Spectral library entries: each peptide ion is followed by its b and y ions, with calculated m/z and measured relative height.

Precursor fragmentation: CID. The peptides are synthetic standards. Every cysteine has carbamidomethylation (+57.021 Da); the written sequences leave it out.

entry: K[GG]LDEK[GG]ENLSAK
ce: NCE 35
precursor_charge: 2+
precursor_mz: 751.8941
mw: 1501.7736
moz: [218.150, 305.182, 356.229, 418.266, 471.256, 486.243, 532.309, 543.265, 574.283, 599.807, 600.299, 630.825, 643.323, 661.352, 678.841, 842.437, 903.489, 971.479, 1032.532, 1085.522, 1147.559, 1198.606, 1260.643, 1285.638, 1356.675]
i: [3, 25, 25, 9, 28, 2, 25, 2, 1, 3, 18, 5, 8, 36, 10, 19, 32, 21, 39, 10, 100, 32, 10, 14, 13]
ion: ["y2", "y3", "b2", "y4", "b3", "b6(2+)", "y5", "b7(2+)", "y9(2+)", "b8(2+)", "b4", "y10(2+)", "b9(2+)", "y6", "b10(2+)", "b5", "y7", "b6", "y8", "b7", "y9", "b8", "y10", "b9", "b10"]

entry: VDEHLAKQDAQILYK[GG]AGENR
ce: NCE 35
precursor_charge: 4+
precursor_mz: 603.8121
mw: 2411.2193
moz: [215.103, 273.635, 289.162, 355.521, 394.704, 397.214, 412.539, 418.204, 450.233, 459.581, 461.243, 475.226, 476.236, 481.204, 487.928, 497.923, 518.757, 532.778, 540.609, 542.282, 546.263, 554.275, 583.308, 594.288, 606.987, 618.304, 622.995, 644.681, 646.674, 653.349, 665.325, 674.846, 688.868, 690.368, 708.695, 731.388, 733.382, 746.381, 771.724, 788.401, 793.420, 810.410, 812.920, 909.977, 921.479, 933.989, 951.464, 1064.548]
i: [3, 1, 11, 1, 15, 2, 2, 6, 1, 1, 3, 60, 30, 4, 2, 1, 6, 8, 3, 4, 100, 9, 5, 16, 1, 21, 13, 12, 6, 3, 15, 34, 5, 8, 10, 38, 8, 6, 7, 13, 9, 2, 30, 1, 2, 5, 9, 2]
ion: ["b2", "y5(2+)", "y2", "y8(3+)", "y6(2+)", "b7(2+)", "b11(3+)", "y3", "b12(3+)", "y11(3+)", "b8(2+)", "y4", "y7(2+)", "b4", "b13(3+)", "y12(3+)", "b9(2+)", "y8(2+)", "y13(3+)", "b14(3+)", "y5", "b10(2+)", "y14(3+)", "b5", "y15(3+)", "b11(2+)", "b15(3+)", "y16(3+)", "b16(3+)", "y10(2+)", "b6", "b12(2+)", "y11(2+)", "y17(3+)", "b18(3+)", "b13(2+)", "y18(3+)", "y12(2+)", "y19(3+)", "y6", "b7", "y13(2+)", "b14(2+)", "y15(2+)", "b8", "b15(2+)", "y7", "y8"]

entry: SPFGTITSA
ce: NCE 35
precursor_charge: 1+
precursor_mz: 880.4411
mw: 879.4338
moz: [332.160, 389.182, 391.219, 490.230, 492.266, 549.288, 603.314, 696.356, 704.361, 791.393, 793.409]
i: [6, 4, 3, 24, 4, 7, 100, 17, 50, 53, 6]
ion: ["b3", "b4", "y4", "b5", "y5", "y6", "b6", "y7", "b7", "b8", "y8"]

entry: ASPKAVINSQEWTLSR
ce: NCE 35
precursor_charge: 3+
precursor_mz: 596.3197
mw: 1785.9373
moz: [175.119, 256.129, 262.151, 331.685, 375.235, 391.232, 396.206, 434.748, 460.235, 476.283, 498.777, 503.751, 554.330, 560.773, 563.299, 617.315, 656.338, 662.362, 667.414, 702.367, 706.862, 763.404, 766.415, 781.457, 791.405, 806.920, 814.941, 858.457, 868.489, 919.463, 996.547, 1006.495, 1125.590]
i: [2, 3, 19, 6, 22, 6, 6, 10, 6, 32, 22, 13, 36, 17, 100, 13, 32, 65, 16, 3, 29, 36, 3, 16, 33, 29, 32, 3, 6, 8, 5, 3, 6]
ion: ["y1", "b3", "y2", "y5(2+)", "y3", "b8(2+)", "y6(2+)", "b9(2+)", "y7(2+)", "y4", "b10(2+)", "y8(2+)", "b6", "y9(2+)", "b11(2+)", "y10(2+)", "b12(2+)", "y5", "b7", "y12(2+)", "b13(2+)", "b14(2+)", "y13(2+)", "b8", "y6", "b15(2+)", "y14(2+)", "y15(2+)", "b9", "y7", "b10", "y8", "b11"]

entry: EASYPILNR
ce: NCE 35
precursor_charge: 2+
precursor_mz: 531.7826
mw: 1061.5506
moz: [175.119, 201.087, 288.119, 289.162, 306.695, 388.227, 402.246, 431.743, 451.182, 515.330, 612.383, 661.319, 774.403, 775.446, 862.478, 888.446]
i: [8, 2, 2, 9, 8, 6, 14, 3, 6, 5, 100, 4, 5, 6, 6, 9]
ion: ["y1", "b2", "b3", "y2", "y5(2+)", "y6(2+)", "y3", "y7(2+)", "b4", "y4", "y5", "b6", "b7", "y6", "y7", "b8"]

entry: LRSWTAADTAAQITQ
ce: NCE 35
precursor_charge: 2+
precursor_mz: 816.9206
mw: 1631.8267
moz: [248.124, 270.192, 357.224, 361.208, 489.267, 537.272, 543.304, 560.304, 572.791, 631.341, 636.820, 644.352, 693.362, 715.389, 732.389, 743.886, 760.379, 786.426, 847.416, 901.453, 918.453, 989.490, 1002.500, 1073.537, 1090.537, 1144.575, 1272.633, 1276.617, 1363.649, 1385.717, 1486.765]
i: [18, 3, 3, 15, 18, 3, 13, 17, 5, 8, 20, 16, 43, 20, 20, 71, 2, 34, 11, 36, 12, 9, 24, 52, 8, 61, 60, 2, 5, 100, 25]
ion: ["y2", "b2", "b3", "y3", "y4", "b10(2+)", "b4", "y5", "b11(2+)", "y6", "b12(2+)", "b5", "b13(2+)", "b6", "y7", "b14(2+)", "y14(2+)", "b7", "y8", "b8", "y9", "y10", "b9", "b10", "y11", "b11", "b12", "y12", "y13", "b13", "b14"]

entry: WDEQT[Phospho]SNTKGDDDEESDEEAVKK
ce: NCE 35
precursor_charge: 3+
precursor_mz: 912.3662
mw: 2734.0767
moz: [275.208, 302.114, 352.203, 374.276, 409.716, 431.156, 445.313, 453.232, 517.754, 559.215, 574.356, 582.275, 585.727, 614.238, 639.788, 671.751, 697.302, 703.398, 729.264, 740.229, 754.815, 783.326, 786.778, 818.425, 827.261, 847.374, 851.299, 897.897, 905.457, 941.304, 954.919, 959.337, 998.435, 1016.850, 1034.500, 1042.351, 1081.371, 1088.942, 1145.893, 1152.971, 1163.543, 1170.446, 1217.492, 1227.468, 1230.945, 1275.006, 1278.570, 1294.993, 1342.495, 1393.597, 1457.522, 1565.645, 1572.549, 1701.591]
i: [6, 9, 2, 9, 2, 13, 19, 4, 15, 13, 21, 26, 9, 11, 38, 9, 47, 57, 21, 17, 9, 64, 23, 45, 13, 28, 9, 13, 13, 9, 23, 19, 100, 19, 38, 6, 9, 11, 13, 6, 17, 13, 11, 9, 6, 4, 15, 4, 13, 9, 11, 9, 6, 2]
ion: ["y2", "b2", "y6(2+)", "y3", "y7(2+)", "b3", "y4", "y8(2+)", "y9(2+)", "b4", "y5", "y10(2+)", "b9(2+)", "b10(2+)", "y11(2+)", "b11(2+)", "y12(2+)", "y6", "b12(2+)", "b5", "y13(2+)", "y14(2+)", "b13(2+)", "y7", "b6", "y15(2+)", "b14(2+)", "y16(2+)", "y8", "b7", "y17(2+)", "b16(2+)", "y18(2+)", "b17(2+)", "y9", "b8", "b18(2+)", "y19(2+)", "b19(2+)", "y20(2+)", "y10", "b9", "y21(2+)", "b10", "b21(2+)", "y22(2+)", "y11", "b22(2+)", "b11", "y12", "b12", "y14", "b13", "b14"]

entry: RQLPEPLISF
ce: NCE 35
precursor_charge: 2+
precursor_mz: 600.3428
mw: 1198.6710
moz: [253.118, 285.167, 361.203, 366.202, 398.251, 417.745, 474.287, 479.286, 495.304, 517.803, 576.339, 624.346, 705.382, 721.399, 802.435, 834.483, 915.519, 947.567, 1034.599]
i: [47, 2, 3, 7, 12, 10, 38, 3, 10, 100, 30, 31, 2, 3, 9, 30, 1, 95, 14]
ion: ["y2", "b2", "b6(2+)", "y3", "b3", "b7(2+)", "b8(2+)", "y4", "b4", "b9(2+)", "y5", "b5", "y6", "b6", "y7", "b7", "y8", "b8", "b9"]

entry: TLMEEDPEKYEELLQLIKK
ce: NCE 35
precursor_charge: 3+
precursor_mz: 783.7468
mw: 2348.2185
moz: [275.208, 475.222, 501.376, 557.348, 604.265, 618.776, 629.434, 702.927, 719.292, 742.519, 747.819, 767.448, 804.361, 816.344, 855.603, 860.903, 873.488, 924.932, 938.009, 981.474, 984.645, 1002.530, 1038.016, 1068.051, 1073.482, 1494.630]
i: [1, 1, 2, 1, 1, 1, 3, 3, 5, 5, 3, 5, 4, 28, 3, 2, 13, 3, 22, 7, 3, 35, 1, 100, 1, 1]
ion: ["y2", "b4", "y4", "y9(2+)", "b5", "b10(2+)", "y5", "y11(2+)", "b6", "y6", "b12(2+)", "y12(2+)", "b13(2+)", "b7", "y7", "b14(2+)", "y14(2+)", "b15(2+)", "y15(2+)", "b16(2+)", "y8", "y16(2+)", "b17(2+)", "y17(2+)", "b9", "b12"]